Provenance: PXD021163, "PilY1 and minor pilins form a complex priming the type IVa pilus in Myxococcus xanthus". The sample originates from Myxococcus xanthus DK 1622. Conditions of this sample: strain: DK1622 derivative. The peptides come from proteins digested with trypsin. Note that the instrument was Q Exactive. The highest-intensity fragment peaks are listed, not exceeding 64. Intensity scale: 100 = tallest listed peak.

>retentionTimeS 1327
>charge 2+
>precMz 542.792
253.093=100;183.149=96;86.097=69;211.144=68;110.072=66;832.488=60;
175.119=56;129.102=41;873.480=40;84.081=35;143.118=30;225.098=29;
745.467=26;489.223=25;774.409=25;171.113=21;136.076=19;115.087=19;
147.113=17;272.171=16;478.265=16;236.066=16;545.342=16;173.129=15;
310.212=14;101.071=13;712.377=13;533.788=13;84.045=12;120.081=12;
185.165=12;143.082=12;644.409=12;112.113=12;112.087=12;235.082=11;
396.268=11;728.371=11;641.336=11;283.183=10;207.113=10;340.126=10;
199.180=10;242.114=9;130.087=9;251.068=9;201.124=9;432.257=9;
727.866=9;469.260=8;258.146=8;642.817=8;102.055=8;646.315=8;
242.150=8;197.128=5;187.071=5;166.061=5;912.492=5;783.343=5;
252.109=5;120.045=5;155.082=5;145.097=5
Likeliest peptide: DHSTVISAVR
Estimated probability: 0.99
Other possibilities: n/a
Modified residues: none; Chemical formula: C45H77N15O16; Bonds covered: 6 of 9; From protein: Chromosomal replication initiator protein DnaA (dnaA, Q1DGD6); Position in protein: 415-424; Species: Myxococcus xanthus; Observed mass: 1083.569 Da
Ions assigned:
y1 175.119
y4 432.257
y5 545.342
y6 644.409
y8 832.488
b2 253.093
b3 340.126
b2-H2O 235.082
a2 225.098
precursor-H2O^2 533.788
internal-SAV 258.146
immonium L/I 86.097
immonium H 110.072
immonium R-NH3 112.087